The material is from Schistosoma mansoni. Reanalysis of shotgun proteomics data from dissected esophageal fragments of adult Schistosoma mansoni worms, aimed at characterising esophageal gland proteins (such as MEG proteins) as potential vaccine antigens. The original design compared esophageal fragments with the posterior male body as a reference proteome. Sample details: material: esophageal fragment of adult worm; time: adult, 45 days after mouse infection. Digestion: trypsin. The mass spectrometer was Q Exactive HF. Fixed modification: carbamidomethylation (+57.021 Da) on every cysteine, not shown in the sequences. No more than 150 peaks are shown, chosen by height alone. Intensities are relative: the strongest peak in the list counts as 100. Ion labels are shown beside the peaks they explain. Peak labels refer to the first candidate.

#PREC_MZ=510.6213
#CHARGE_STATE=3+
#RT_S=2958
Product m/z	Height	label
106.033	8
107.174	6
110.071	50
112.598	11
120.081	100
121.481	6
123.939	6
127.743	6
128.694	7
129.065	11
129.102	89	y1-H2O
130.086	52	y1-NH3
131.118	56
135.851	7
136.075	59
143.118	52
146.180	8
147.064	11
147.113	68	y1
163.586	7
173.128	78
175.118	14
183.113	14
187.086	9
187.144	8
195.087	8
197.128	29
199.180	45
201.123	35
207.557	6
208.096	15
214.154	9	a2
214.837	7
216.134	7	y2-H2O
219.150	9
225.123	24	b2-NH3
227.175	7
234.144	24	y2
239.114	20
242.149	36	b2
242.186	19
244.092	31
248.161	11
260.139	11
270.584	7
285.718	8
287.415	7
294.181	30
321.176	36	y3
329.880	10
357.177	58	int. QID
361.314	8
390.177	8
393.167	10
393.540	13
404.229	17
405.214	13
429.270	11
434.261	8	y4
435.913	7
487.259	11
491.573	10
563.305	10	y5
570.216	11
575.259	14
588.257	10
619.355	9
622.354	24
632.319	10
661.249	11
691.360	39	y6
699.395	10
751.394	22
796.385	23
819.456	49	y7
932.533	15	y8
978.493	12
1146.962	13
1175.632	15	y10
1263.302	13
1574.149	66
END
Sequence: LQIDQLKQELSSK
Estimated confidence: almost certain, 99%
PTMs: none | Calculated monoisotopic mass: 1528.8461 Da | Precursor error: -2.6 ppm | Share of listed intensity explained: 31% | Backbone bonds with an ion: 10 of 12 | Order taken from the database: L1-Q2, D4-Q5